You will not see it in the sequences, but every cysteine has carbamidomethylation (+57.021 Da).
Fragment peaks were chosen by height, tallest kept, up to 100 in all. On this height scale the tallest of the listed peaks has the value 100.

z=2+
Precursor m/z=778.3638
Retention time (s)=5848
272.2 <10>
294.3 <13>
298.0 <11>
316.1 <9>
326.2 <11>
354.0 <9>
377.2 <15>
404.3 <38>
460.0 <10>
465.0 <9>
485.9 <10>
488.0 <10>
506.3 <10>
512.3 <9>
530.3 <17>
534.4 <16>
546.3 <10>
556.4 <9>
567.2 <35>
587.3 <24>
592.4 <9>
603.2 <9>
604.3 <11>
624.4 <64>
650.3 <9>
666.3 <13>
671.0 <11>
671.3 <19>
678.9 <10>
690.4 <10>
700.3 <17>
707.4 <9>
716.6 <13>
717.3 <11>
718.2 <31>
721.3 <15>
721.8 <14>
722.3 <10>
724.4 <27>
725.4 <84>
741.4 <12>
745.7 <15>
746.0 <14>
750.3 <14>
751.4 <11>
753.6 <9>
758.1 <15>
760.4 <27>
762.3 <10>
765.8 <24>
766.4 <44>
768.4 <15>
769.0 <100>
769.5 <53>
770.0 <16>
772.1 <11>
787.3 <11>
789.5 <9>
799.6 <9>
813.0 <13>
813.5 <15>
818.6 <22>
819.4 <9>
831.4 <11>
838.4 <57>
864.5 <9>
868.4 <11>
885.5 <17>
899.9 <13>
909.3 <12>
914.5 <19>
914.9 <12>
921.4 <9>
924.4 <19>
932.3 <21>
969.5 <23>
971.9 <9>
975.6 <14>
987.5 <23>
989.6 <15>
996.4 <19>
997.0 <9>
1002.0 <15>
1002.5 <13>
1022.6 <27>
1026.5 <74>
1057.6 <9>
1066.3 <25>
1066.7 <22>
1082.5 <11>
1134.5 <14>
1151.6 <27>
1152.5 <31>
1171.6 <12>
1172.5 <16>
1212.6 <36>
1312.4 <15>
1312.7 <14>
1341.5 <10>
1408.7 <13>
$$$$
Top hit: ITEWGMLTGYCPK
Posterior probability: 0.99
Mass error: -5.2 ppm; Share of listed intensity explained: 37%; Bonds covered: 9 of 12; Source protein: Lysine decarboxylase (AB1Y20_019862, A0AB34JWA0); Location: 131-143; Organism: Prymnesium parvum; Residues whose order the peaks leave open: I1-T2, C11-K13
Fragment assignments: 326.2 b3-18 | 404.3 y3 | 512.3 b4-18 | 530.3 b4 | 567.2 y4 | 587.3 b5 | 624.4 y5 | 671.3 y11^2 | 725.4 y6 | 769.0 parent-18^2 | 831.4 b7 | 838.4 y7 | 914.5 b8-18 | 969.5 y8 | 989.6 b9 | 1026.5 y9 | 1134.5 b10-18 | 1152.5 b10 | 1212.6 y10 | 1341.5 y11

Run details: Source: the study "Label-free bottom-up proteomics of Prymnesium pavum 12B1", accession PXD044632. The sample was taken from Prymnesium parvum. Recorded for this sample: strain: 12B1; material: lyophilized cell pellet; extract: tryptic peptides (urea/SDS lysate). Digestion protease: trypsin. Fragmentation: CID; instrument: Orbitrap Fusion. Low-resolution MS/MS; allow 0.5 m/z on fragment masses.